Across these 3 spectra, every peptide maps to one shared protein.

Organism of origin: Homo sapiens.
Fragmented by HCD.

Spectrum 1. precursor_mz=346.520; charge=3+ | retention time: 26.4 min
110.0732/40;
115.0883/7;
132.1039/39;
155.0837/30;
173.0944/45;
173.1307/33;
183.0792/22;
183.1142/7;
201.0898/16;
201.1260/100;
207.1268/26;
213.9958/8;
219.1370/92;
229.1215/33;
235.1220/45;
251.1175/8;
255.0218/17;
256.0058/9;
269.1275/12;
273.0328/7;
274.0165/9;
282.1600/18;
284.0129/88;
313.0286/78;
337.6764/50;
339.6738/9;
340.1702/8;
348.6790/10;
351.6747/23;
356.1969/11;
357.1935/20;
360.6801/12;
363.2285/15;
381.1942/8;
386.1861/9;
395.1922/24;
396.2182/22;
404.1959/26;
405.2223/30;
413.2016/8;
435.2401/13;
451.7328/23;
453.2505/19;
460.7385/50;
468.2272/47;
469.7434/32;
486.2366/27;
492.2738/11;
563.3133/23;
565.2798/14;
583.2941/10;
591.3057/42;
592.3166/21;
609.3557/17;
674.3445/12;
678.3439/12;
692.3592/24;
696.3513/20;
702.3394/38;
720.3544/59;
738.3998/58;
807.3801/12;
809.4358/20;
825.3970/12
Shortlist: {"VEAERPHSL": 0.99}
Peak assignments: 132.10 (y1 +L), 219.14 (y2 +S), 356.20 (y3 +H), 453.25 (y4 +P), 609.36 (y5 +R), 738.40 (y6 +E), 809.44 (y7 +A), 405.22 (y7(2+)), 469.74 (y8(2+) +E), 229.12 (b2 +VE), 435.24 (y4-H2O), 396.22 (y7-H2O(2+)), 460.74 (y8-H2O(2+)), 201.13 (a2), 357.19 (AER internal), 486.24 (EAER internal), 110.07 (imm H)

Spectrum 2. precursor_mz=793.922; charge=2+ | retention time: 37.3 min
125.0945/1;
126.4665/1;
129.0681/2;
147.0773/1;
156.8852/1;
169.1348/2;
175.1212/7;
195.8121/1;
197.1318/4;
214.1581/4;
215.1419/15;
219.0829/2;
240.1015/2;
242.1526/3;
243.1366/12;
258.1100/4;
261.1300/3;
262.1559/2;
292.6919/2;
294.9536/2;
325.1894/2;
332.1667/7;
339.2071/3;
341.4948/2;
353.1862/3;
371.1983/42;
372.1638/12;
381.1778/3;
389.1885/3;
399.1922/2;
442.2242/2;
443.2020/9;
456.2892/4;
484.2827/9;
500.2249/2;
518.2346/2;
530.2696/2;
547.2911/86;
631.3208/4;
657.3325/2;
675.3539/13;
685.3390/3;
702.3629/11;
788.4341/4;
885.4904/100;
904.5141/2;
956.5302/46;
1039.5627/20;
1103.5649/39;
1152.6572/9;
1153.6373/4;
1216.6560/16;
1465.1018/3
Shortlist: {"LEQIM(+15.99)APLQPSTSR": 0.99}
Peak assignments: 175.12 (y1 +R), 262.16 (y2 +S), 547.29 (y5 +PST), 675.35 (y6 +Q), 788.43 (y7 +L), 885.49 (y8 +P), 956.53 (y9 +A), 1103.56 (y10 +M(+15.99)), 1216.66 (y11 +I), 243.14 (b2 +LE), 371.20 (b3 +Q), 484.28 (b4 +I), 631.32 (b5 +M(+15.99)), 702.36 (b6 +A), 530.27 (y5-NH3), 657.33 (y6-H2O), 1039.56 (y10-CH4SO), 1152.66 (y11-CH4SO), 353.19 (b3-H2O), 685.34 (b6-NH3), 215.14 (a2), 456.29 (a4), 214.16 (QI-CO internal), 219.08 (M(+15.99)A internal), 240.10 (EQ-H2O internal), 242.15 (QI internal), 258.11 (EQ internal), 261.13 (IM(+15.99) internal), 332.17 (IM(+15.99)A internal), 339.21 (PLQ internal), 389.19 (QIM(+15.99) internal), 518.23 (EQIM(+15.99) internal)

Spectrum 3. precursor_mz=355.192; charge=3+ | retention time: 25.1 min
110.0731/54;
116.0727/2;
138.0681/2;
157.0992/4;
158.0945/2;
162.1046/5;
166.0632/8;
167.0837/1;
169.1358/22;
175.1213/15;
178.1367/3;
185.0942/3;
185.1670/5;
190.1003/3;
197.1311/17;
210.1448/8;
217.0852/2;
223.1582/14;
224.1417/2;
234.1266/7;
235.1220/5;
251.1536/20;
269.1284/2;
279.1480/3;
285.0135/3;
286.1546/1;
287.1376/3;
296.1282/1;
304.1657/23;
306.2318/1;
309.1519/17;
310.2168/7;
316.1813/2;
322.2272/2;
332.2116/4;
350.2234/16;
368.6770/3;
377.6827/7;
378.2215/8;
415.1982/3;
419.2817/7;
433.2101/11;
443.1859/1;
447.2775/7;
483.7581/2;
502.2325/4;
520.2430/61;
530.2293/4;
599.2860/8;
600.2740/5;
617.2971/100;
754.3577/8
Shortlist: {"PVLHPSEER": 0.99}
Peak assignments: 175.12 (y1 +R), 304.17 (y2 +E), 433.21 (y3 +E), 520.24 (y4 +S), 617.30 (y5 +P), 309.15 (y5(2+)), 754.36 (y6 +H), 377.68 (y6(2+)), 483.76 (y8(2+) +VL), 197.13 (b2 +PV), 310.22 (b3 +L), 447.28 (b4 +H), 224.14 (b4(2+)), 158.09 (y1-NH3), 286.15 (y2-H2O), 287.14 (y2-NH3), 415.20 (y3-H2O), 502.23 (y4-H2O), 599.29 (y5-H2O), 600.27 (y5-NH3), 368.68 (y6-H2O(2+)), 169.14 (a2), 419.28 (a4), 157.10 (PS-CO internal), 167.08 (PS-H2O internal), 185.09 (PS internal), 217.09 (SE internal), 223.16 (LH-CO internal), 235.12 (HP internal), 251.15 (LH internal), 350.22 (VLH internal), 443.19 (PSEE internal), 110.07 (imm H)

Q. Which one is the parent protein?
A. Endosomal transmembrane epsin interactor 1 (ENTREP1, Q15884).

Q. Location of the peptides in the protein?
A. PVLHPSEER (277-285), LEQIMAPLQPSTSR (381-394), VEAERPHSL (433-441).

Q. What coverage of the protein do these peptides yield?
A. The covered part amounts to 32 of 450 residues (7%).